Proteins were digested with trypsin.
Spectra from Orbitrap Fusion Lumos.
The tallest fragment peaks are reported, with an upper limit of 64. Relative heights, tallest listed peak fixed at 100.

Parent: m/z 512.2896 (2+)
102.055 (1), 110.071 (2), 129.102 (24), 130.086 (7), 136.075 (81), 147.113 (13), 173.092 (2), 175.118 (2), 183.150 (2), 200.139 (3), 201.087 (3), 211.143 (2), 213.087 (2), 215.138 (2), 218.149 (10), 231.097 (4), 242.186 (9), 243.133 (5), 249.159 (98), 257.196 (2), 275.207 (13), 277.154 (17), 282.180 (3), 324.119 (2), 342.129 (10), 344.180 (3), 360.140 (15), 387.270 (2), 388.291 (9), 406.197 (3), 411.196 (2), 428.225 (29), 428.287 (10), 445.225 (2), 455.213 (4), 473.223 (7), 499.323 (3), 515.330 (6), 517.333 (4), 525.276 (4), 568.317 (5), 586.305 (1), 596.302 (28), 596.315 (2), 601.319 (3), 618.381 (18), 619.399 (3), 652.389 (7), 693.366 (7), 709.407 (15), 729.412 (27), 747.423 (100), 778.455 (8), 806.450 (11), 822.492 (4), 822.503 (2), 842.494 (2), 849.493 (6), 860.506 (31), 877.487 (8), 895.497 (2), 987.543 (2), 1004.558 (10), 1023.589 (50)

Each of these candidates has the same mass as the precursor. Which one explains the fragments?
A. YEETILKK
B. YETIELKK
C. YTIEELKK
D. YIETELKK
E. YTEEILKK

YIETELKK, candidate D.

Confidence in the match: very strong
Marked peaks: 147.113 y1, 275.207 y2, 388.291 y3, 517.333 y4, 618.381 y5, 747.423 y6, 860.506 y7, 277.154 b2, 406.197 b3, 129.102 y1-H2O, 130.086 y1-NH3, 257.196 y2-H2O, 499.323 y4-H2O, 729.412 y6-H2O, 842.494 y7-H2O, 249.159 a2, 213.087 int ET-H2O, 215.138 int IE-CO, 231.097 int ET, 242.186 int LK, 243.133 int IE, 342.129 int ETE-H2O, 344.180 int IET, 360.140 int ETE, 473.223 int IETE, 102.055 immonium E, 136.075 immonium Y